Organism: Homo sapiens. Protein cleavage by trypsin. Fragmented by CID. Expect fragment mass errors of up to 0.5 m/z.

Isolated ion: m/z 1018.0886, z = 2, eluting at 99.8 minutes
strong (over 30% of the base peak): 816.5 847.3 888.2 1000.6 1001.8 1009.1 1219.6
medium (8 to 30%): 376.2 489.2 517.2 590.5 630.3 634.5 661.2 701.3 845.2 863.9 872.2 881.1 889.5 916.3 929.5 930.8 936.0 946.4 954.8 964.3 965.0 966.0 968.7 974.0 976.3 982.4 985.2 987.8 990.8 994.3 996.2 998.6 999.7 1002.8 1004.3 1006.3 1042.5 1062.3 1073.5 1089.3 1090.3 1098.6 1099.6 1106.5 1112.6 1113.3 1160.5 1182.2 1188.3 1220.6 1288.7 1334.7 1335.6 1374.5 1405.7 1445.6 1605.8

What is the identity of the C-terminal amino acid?
Lysine (K)

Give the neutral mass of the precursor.
2034.163 Da [(m/z − 1.00728) × 2].

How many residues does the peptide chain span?
Residue count: 14.

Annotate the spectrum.
y1 = 376.2 | y2 or a3 = 489.2 | b3 = 517.2 | y3 = 590.5 | b4 = 630.3 | y4 = 661.2 | b5 = 701.3 | b6 = 816.5 | y5 = 847.3 | b7 = 929.5 | y6 = 946.4 | p-H2O++ = 1009.1 | b8 = 1089.3 | b8 M+1 = 1090.3 | y7 = 1106.5 | y8 = 1219.6 | y8 M+1 = 1220.6 | y9 = 1334.7 | y9 M+1 = 1335.6 | b10 = 1374.5 | y10 = 1405.7 | b11 = 1445.6 | y12 = 1605.8

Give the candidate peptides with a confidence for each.
1) [+229.1629]-SLSLADLC[+57.0215]VWATLK[+229.1629]: 99%

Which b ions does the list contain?
b3, b4, b5, b6, b7, b8, b10 and b11.

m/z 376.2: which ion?
At m/z 376.2 the ion is y1, which denotes the last residue (K), charge 1+.

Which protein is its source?
Bifunctional glutamate/proline--tRNA ligase (EPRS1, P07814), residues 116 to 129.